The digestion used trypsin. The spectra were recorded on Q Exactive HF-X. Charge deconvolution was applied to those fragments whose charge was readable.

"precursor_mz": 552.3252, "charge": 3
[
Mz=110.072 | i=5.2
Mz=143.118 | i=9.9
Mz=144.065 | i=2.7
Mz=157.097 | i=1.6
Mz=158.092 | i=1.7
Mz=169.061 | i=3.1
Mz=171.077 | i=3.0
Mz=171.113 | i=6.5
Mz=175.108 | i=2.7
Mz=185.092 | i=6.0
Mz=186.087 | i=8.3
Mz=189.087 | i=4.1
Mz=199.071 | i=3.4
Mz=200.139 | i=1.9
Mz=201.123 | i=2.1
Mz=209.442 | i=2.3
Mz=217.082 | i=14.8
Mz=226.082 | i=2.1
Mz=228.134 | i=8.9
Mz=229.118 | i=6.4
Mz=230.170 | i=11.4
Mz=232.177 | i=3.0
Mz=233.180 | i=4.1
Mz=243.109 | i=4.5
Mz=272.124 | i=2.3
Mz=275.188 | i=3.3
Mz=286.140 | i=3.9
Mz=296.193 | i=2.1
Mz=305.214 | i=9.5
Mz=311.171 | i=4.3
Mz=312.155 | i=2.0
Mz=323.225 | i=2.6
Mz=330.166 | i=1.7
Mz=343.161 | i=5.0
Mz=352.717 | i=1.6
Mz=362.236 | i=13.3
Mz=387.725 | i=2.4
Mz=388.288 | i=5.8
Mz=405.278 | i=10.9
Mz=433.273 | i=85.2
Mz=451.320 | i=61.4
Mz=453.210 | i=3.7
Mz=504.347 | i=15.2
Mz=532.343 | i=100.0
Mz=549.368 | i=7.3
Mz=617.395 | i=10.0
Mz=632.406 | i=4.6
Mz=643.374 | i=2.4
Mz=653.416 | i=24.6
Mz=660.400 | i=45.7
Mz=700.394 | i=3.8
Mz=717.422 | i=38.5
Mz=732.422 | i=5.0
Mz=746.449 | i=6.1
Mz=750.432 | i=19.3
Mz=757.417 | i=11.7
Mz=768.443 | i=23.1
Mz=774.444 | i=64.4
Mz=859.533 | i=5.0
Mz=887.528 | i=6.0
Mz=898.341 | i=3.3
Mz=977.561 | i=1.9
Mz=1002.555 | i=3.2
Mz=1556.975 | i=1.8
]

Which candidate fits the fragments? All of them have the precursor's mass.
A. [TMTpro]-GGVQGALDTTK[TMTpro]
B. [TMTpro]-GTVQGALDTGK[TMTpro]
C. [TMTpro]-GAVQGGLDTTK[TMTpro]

Best fit: C

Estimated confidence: near certain
Fragment annotation:
532.343	b3
433.273	b2
774.444	b6
451.320	y1
660.400	b4
717.422	b5
653.416	y3
768.443	y4
750.432	y4-H2O
504.347	a3
217.082	internal DT
362.236	b1
757.417	b6-NH3
405.278	a2
143.118	internal AV-CO
305.214	intact tag
228.134	internal VQ
186.087	internal QG
171.113	internal AV
229.118	internal LD
746.449	a6
887.528	b7
343.161	internal GGLD
859.533	a7
632.406	a4
243.109	internal QGG
189.087	internal DT-CO
286.140	internal GLD
700.394	b5-NH3
199.071	internal DT-H2O
1002.555	b8
643.374	b4-NH3
201.123	internal LD-CO
312.155	internal LDT-H2O
200.139	internal VQ-CO
977.561	y7-H2O
158.092	internal QG-CO
330.166	internal LDT